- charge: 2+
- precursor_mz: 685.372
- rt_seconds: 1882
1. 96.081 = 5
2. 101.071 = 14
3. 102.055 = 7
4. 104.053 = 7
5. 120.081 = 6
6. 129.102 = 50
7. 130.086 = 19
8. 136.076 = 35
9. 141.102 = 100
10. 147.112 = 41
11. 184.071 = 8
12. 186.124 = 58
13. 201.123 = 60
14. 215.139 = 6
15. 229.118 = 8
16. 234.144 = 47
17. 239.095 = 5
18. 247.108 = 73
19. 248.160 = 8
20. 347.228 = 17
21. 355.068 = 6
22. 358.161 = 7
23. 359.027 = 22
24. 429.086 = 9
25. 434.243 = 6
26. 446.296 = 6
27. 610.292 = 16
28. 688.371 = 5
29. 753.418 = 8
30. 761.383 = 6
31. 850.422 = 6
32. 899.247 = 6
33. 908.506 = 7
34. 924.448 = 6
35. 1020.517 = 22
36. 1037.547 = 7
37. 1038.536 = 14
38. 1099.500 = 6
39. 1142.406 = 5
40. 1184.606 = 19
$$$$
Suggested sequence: K(cam)FEGEIYVLSK
Probability: 50%
Close rivals: (cam)-KFEGEIYVLSK (prob. 40%)
Precursor neutral mass: 1368.729 Da
Peak labels under the best match: E immonium 102.055, F immonium 120.081, y1-18 129.102, y1-17 130.086, Y immonium 136.076, y1 147.112, y2 234.144, y3 347.228, a3 434.243, y4 446.296, b6 761.383, y8 908.506, b7 924.448, y9-17 1020.517, y9 1037.547, y10 1184.606

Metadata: Recorded for this sample: organism: Helicobacter pylori. The digesting enzyme was trypsin.